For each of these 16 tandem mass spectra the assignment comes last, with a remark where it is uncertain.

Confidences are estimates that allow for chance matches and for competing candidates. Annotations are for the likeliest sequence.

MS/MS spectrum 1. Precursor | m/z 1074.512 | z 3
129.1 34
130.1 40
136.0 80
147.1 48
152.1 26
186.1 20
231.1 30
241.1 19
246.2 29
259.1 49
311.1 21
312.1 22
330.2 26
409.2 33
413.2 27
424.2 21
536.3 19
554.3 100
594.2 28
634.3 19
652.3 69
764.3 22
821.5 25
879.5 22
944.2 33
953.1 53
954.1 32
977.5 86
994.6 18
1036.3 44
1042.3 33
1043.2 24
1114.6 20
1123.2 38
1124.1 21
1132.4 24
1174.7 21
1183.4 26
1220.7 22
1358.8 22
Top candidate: no reliable match
Precursor neutral mass: 3220.514 Da

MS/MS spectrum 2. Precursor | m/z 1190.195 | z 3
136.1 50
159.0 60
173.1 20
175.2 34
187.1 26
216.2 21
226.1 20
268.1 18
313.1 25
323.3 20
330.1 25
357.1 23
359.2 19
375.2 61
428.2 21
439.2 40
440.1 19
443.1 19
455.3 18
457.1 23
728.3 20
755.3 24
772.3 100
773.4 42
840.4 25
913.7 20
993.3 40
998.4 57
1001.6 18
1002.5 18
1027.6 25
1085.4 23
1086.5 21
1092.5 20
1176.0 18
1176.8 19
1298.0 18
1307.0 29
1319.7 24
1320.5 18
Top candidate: unassigned
Precursor neutral mass: 3567.563 Da

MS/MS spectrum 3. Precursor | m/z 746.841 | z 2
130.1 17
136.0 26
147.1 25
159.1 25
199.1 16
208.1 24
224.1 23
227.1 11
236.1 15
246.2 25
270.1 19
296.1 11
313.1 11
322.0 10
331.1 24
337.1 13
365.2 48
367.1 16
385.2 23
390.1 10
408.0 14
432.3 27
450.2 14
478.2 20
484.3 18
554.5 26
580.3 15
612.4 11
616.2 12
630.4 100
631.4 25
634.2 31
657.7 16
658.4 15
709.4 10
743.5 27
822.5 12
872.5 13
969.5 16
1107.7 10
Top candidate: no peptide assigned
Precursor neutral mass: 1491.667 Da

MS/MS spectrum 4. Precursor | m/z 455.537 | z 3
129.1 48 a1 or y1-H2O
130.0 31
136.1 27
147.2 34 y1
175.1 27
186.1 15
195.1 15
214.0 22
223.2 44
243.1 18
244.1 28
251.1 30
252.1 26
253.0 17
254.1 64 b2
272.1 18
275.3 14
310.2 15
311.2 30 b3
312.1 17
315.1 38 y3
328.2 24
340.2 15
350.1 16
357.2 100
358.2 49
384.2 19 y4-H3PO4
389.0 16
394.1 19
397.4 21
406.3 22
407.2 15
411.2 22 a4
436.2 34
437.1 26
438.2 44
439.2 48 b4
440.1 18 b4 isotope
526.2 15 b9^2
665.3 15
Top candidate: RPGQQDNSS(ph)PAK - 85% / RPGQQDNS(ph)SPAK - 10%
Same sequence; the site is what is uncertain.
Precursor neutral mass: 1363.589 Da
Residues whose order the peaks leave open: R1-P2, Q5-S9, P10-A11

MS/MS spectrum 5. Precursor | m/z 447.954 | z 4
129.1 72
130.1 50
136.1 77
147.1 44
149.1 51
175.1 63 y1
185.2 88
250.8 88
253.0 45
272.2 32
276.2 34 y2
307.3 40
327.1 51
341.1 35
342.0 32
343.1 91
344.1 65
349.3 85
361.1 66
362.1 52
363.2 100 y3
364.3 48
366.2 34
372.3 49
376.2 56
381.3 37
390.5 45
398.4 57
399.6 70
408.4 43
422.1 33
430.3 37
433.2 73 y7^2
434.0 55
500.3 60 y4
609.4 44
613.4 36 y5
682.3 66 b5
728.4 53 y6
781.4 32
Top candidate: S(ph)KEEQELHDIHSTR - 99%
Precursor neutral mass: 1787.787 Da
Residues whose order the peaks leave open: S1-Q5, E6-L7

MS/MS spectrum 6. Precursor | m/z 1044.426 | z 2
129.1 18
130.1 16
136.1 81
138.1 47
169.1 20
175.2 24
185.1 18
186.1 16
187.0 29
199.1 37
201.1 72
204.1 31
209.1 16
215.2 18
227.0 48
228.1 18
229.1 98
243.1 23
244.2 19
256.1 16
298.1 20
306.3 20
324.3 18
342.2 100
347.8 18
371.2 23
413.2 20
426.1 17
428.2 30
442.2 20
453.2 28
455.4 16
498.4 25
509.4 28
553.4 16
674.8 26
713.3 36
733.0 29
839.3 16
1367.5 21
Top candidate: unknown
Precursor neutral mass: 2086.837 Da

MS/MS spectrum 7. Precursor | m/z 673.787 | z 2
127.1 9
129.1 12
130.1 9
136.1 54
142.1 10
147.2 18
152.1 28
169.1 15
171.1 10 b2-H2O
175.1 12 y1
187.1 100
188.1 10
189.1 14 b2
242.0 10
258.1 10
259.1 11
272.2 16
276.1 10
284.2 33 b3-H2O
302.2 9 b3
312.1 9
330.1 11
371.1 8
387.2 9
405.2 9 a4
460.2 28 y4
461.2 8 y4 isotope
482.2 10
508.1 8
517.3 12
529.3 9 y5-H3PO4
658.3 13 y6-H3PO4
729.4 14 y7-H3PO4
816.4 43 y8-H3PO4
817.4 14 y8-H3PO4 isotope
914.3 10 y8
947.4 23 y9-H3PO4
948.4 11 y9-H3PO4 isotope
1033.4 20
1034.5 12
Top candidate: TSLMSAES(ph)PTSR - 98%
Precursor neutral mass: 1345.559 Da
Residues whose order the peaks leave open: T1-S2, S5-S8, P9-S11

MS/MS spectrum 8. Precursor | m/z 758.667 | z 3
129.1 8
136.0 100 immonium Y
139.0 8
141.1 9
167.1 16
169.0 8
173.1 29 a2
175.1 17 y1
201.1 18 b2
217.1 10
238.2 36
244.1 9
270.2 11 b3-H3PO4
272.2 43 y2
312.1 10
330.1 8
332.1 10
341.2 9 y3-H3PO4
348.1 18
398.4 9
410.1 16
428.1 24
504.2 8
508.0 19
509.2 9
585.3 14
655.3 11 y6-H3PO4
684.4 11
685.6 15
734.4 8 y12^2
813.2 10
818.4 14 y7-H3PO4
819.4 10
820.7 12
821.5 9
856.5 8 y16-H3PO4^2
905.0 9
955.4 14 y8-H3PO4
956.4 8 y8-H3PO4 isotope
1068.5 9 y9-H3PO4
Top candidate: SLS(ph)PAATVTAELHYEQGS(ph)PR - 95%
Precursor neutral mass: 2272.979 Da
Residues whose order the peaks leave open: S1-L2, S3-V8, T9-S18

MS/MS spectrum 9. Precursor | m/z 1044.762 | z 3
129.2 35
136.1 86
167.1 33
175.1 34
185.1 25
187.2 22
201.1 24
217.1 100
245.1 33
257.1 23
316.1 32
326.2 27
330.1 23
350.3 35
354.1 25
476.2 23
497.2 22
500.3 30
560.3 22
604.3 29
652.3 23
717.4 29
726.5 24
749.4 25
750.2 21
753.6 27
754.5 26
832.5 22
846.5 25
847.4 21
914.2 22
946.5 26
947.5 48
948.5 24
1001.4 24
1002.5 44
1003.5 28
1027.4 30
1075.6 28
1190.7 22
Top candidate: unassigned
Precursor neutral mass: 3131.264 Da

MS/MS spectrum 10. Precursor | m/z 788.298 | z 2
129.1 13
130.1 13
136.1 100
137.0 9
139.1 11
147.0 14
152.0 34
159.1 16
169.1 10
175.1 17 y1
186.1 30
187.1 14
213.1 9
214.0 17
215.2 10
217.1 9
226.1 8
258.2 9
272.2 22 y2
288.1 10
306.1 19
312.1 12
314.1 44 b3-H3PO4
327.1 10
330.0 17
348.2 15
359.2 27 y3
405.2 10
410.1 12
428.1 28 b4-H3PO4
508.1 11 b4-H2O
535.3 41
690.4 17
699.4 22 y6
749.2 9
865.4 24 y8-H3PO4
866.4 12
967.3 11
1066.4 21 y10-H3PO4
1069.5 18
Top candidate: S(ph)PFNSPS(ph)PQDSPR - 80% / S(ph)PFNS(ph)PSPQDSPR - 15%
Same sequence; the site is what is uncertain.
Precursor neutral mass: 1574.581 Da

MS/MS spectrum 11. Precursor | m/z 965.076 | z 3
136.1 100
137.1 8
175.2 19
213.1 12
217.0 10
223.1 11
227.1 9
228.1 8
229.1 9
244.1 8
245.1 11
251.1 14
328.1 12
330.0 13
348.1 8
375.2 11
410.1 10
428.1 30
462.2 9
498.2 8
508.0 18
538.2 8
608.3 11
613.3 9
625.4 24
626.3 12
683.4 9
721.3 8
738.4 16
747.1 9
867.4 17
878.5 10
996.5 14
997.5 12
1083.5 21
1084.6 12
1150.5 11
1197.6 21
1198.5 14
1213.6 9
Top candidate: unidentified
Precursor neutral mass: 2892.206 Da

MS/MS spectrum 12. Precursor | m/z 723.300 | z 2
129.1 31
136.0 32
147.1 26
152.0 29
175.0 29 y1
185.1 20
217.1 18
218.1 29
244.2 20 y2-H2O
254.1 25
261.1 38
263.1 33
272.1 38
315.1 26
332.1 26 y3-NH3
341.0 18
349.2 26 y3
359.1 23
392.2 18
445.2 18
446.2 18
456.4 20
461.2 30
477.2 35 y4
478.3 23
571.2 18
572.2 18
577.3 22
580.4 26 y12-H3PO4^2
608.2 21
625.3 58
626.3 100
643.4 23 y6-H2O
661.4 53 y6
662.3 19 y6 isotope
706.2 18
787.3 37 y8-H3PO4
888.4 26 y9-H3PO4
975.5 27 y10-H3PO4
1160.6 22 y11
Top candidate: STPSSTGS(ph)PSQSSR - 95%
Precursor neutral mass: 1444.585 Da
Residues whose order the peaks leave open: S1-P3, S4-S8, P9-S10

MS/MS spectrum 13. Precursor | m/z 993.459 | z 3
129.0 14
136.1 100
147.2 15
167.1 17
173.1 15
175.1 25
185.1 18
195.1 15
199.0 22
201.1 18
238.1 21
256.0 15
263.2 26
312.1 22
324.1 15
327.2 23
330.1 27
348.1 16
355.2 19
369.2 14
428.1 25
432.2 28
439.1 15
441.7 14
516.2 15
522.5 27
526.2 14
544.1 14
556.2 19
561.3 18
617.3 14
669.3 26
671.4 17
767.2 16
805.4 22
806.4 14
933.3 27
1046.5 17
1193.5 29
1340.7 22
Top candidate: unidentified
Precursor neutral mass: 2977.355 Da

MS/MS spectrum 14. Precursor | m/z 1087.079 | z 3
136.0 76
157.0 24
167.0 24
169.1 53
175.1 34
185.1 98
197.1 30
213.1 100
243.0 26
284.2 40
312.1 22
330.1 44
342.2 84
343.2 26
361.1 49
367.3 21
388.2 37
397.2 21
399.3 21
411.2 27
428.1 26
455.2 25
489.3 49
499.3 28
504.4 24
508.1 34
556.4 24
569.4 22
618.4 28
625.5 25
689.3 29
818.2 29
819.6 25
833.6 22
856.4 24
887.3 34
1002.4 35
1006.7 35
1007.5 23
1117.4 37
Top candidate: no peptide assigned
Precursor neutral mass: 3258.215 Da

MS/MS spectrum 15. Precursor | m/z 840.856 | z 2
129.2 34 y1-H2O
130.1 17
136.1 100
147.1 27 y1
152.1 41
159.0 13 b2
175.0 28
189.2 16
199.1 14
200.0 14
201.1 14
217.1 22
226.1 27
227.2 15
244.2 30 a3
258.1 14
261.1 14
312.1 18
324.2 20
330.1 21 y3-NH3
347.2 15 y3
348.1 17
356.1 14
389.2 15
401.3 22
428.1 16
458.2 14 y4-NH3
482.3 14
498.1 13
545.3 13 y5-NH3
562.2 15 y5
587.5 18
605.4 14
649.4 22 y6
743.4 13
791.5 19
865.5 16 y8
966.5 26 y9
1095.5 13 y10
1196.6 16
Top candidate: ASLS(ph)FETSESSQEAK - 90% / AS(ph)LSFETSESSQEAK - 5%
Same sequence; the site is what is uncertain.
Precursor neutral mass: 1679.697 Da
Residues whose order the peaks leave open: A1-S2, L3-F5, S8-E9, S11-Q12, E13-A14

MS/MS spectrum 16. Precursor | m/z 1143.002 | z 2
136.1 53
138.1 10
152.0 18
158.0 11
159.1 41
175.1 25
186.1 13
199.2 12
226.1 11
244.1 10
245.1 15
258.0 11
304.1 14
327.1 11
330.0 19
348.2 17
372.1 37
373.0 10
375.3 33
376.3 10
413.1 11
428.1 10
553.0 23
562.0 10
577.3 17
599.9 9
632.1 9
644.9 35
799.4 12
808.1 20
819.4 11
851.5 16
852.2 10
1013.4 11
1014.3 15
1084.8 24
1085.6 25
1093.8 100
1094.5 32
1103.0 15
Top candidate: not identified
Precursor neutral mass: 2283.989 Da

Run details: The sample was prepared from Mus musculus. MS used: Orbitrap Fusion Lumos. Fragment tolerance: 0.5 m/z.